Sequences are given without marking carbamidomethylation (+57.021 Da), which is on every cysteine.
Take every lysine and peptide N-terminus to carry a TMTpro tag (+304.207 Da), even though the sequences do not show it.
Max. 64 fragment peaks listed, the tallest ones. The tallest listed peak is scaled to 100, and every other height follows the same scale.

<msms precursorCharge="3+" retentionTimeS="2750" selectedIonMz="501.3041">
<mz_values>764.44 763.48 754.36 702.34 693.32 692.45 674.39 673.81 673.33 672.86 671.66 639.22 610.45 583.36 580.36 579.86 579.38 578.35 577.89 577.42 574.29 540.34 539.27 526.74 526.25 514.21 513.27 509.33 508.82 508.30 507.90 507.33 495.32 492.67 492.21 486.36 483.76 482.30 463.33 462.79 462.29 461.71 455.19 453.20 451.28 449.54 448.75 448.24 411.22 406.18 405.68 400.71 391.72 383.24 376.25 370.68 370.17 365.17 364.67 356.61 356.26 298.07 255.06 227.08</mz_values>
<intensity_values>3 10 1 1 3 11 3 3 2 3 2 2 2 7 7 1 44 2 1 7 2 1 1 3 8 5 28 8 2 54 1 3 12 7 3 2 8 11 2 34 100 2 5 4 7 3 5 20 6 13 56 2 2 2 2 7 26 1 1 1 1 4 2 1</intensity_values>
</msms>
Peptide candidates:
  AHPEAIAGK, 99%
Chemical formula: C55[13C]14H114N14[15N]4O18
Bonds covered: 6 of 8
Source protein: AB hydrolase-1 domain-containing protein (KY5_7690c, A0A291QMC4)
Species: Streptomyces formicae
Neutral mass: 1500.890 Da
Order taken from the database: A1-H2, P3-E4
Matched peaks:
451.28 y1
508.30 y2
579.38 y3
692.45 y4
763.48 y5
513.27 b2
370.17 b4++
405.68 b5++
462.29 b6++
526.25 b8++
514.21 b2 iso1
693.32 y4 iso1
764.44 y5 iso1

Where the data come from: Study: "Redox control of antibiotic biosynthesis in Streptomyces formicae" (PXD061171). The sample originates from Streptomyces formicae. The sample: material: whole-cell biomass; medium: SFM agar; time: 5 days growth. Proteins were digested with trypsin. Spectra were acquired by CID fragmentation; the instrument was Orbitrap Eclipse. Fragments were measured at unit resolution, so match them within 0.5 m/z.